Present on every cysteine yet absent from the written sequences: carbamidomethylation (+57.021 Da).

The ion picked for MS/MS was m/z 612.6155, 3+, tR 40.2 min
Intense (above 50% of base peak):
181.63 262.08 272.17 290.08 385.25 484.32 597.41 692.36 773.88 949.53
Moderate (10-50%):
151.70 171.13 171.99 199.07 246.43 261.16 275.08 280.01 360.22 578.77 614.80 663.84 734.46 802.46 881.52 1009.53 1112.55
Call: CEYGSFDNEHLVLPR
Estimated confidence: confident, 99%
Monoisotopic mass: 1834.8308 Da; Precursor mass error: -3.4 ppm; Matched intensity: 54%; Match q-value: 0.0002; From protein: Hexokinase-1 (HXK1, P04806); Organism: Saccharomyces cerevisiae; Precursor neutral mass: 1834.825 Da; Peptide ends: one end was not made by the enzyme; Residues whose order the peaks leave open: C1-E2, S5-E9, P14-R15
Peak assignments: 272.17 y2 | 385.25 y3 | 484.32 y4 | 597.41 y5 | 734.46 y6 | 663.84 y11++ | 692.36 y12++ | 773.88 y13++ | 290.08 b2 | 262.08 a2

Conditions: Sample from Saccharomyces cerevisiae. Conditions of this sample: strain: BY4741; material: isolated vacuoles; genotype: vps35 deletion; time: stationary phase. The proteins were cleaved with trypsin. MS/MS on Orbitrap Eclipse, fragmentation by HCD.